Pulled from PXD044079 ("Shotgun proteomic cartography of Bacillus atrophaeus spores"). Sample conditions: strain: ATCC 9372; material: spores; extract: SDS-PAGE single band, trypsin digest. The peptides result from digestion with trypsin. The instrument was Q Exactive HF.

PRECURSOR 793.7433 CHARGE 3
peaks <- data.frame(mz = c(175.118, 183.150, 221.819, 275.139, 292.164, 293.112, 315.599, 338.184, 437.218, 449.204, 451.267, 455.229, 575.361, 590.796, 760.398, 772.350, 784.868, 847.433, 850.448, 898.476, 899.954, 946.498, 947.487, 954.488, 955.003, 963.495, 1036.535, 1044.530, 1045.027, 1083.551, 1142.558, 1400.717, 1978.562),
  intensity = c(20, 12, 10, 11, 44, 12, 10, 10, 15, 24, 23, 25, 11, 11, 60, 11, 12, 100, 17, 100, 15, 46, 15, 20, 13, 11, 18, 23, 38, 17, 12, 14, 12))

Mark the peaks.
175.118 is y1 +R, 338.184 is y2 +Y, 451.267 is y3 +L, 760.398 is y6 +PPD, 847.433 is y7 +S, 946.498 is y8 +V, 1083.551 is y9 +H, 1400.717 is y12 +GFL, 898.476 is y16++, 1044.530 is y18++ +YE, 292.164 is b2 +YK, 455.229 is b3 +Y, 954.488 is y17-NH3++, 275.139 is b2-NH3, 437.218 is b3-H2O, 293.112 is internal-YE, 1045.027 is y18++ iso1

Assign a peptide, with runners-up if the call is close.
YKYEPLGQGFLHVSPPDLYR (prob. 99%)

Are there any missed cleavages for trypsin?
It contains 1, located after K2.

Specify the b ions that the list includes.
b2 and b3.

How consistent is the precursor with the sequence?
The calculated m/z is 793.7426, so the error is +0.9 ppm.